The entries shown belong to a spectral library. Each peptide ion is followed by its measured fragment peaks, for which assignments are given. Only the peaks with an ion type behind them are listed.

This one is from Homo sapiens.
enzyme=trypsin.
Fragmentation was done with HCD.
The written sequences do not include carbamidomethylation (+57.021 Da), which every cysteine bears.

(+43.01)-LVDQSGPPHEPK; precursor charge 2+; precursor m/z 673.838
244.165,67.1 (y2); 256.166,16.4 (b2); 343.161,13.3 (internal-VDQ); 355.202,22.3 (y3-H2O);
371.193,45.5 (b3); 373.209,84.4 (y3); 480.238,35.2 (y9-NH3++); 546.261,35.1 (y10++);
607.317,15.7 (y5); 704.368,52.5 (y6); 761.398,72.8 (y7); 848.431,100.0 (y8);
959.463,37.5 (y9-NH3); 1091.511,70.3 (y10); 1103.512,27.4 (b10); 1190.564,15.5 (y11)
Certainty: very high

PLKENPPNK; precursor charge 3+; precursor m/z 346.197
129.103,57.3 (y1-H2O); 130.087,18.3 (y1-NH3); 147.113,22.3 (y1); 183.150,25.7 (a2);
211.144,10.0 (b2); 212.103,12.5 (internal-NP); 228.135,56.3 (y4++); 242.188,7.6 (internal-LK);
283.153,20.4 (b5-NH3++); 291.667,7.5 (b5++); 309.157,8.1 (internal-NPP); 331.680,18.8 (b6-NH3++);
340.195,29.0 (b6++); 340.524,33.0 (prec-NH3+++); 358.209,52.2 (y3); 388.717,6.4 (b7++);
405.211,5.8 (y7-NH3++); 413.725,29.8 (y7++); 437.223,11.8 (b8-NH3++); 445.742,16.6 (b8++);
455.261,83.4 (y4); 461.757,5.1 (y8-NH3++); 468.286,28.4 (b4); 470.268,100.0 (y8++);
565.300,28.5 (b5-NH3); 569.305,7.1 (y5); 582.325,22.3 (b5); 679.380,10.4 (b6);
681.324,6.1 (y6-NH3); 698.349,25.0 (y6)
Certainty: very high

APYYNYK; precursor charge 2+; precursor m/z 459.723
129.103,28.0 (y1-H2O); 130.087,14.0 (y1-NH3); 136.076,35.5 (imm(Y)); 141.103,44.6 (a2);
147.113,26.6 (y1); 169.098,22.1 (b2); 233.130,38.0 (internal-PY-CO); 250.120,7.0 (internal-YN-CO);
261.125,12.3 (internal-PY); 278.115,11.8 (internal-YN); 292.168,3.4 (y2-H2O); 299.141,8.8 (internal-YY-CO);
310.177,22.4 (y2); 327.135,8.4 (internal-YY); 407.195,7.0 (y3-NH3); 424.203,94.1 (y6++);
441.178,17.2 (internal-YYN); 538.232,9.0 (internal-PYYN); 570.259,4.4 (y4-NH3); 587.285,57.8 (y4);
701.296,3.3 (internal-PYYNY); 733.325,3.0 (y5-NH3); 750.349,100.0 (y5); 847.403,24.4 (y6)
Certainty: very high